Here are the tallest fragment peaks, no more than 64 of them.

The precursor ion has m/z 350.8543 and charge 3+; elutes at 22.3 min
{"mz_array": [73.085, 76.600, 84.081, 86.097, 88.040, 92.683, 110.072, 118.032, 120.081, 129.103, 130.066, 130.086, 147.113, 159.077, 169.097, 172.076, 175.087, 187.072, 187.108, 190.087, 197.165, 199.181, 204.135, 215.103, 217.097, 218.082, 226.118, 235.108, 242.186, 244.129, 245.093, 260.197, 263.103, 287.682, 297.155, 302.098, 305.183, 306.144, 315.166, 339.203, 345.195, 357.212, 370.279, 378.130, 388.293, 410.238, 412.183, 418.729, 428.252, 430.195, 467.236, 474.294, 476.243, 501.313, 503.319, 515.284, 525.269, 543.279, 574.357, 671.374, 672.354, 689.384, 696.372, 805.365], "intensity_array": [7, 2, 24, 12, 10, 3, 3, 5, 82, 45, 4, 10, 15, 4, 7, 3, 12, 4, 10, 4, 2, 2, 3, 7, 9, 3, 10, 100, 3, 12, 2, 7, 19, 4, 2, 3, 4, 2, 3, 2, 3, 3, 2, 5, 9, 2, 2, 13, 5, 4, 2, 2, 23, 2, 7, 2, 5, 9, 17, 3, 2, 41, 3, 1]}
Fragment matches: internal DF-CO 235.108; imm. F 120.081; y1-H2O 129.103; y6 689.384; imm. K-NH3 84.081; y8++ 476.243; internal DF 263.103; y5 574.357; y1 147.113; y7++ 418.729; imm. L/I 86.097; internal DK 244.129; y1-NH3 130.086; imm. D 88.040; a2 187.108; y3 388.293; b2 215.103; y4 503.319; y2 260.197; internal ADKL 428.252; internal DFD 378.130; internal DADK 430.195; internal DA 187.072; internal DA-CO 159.077; y5++ 287.682; y6-H2O 671.374; internal DKL 357.212; y6++ 345.195; y2-H2O 242.186; internal DAD 302.098; internal ADK 315.166; y6-NH3 672.354; y3-H2O 370.279; y8-H2O++ 467.236
Peptide call: VDFDADKLK (0.99)
Error: +1.7 ppm | Backbone bonds with an ion: 8 of 8 | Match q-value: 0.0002 | Order not shown by the fragments: none

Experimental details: Sample conditions: method: data-dependent acquisition. Protein digestion was performed with trypsin. Note that fragmentation was by HCD.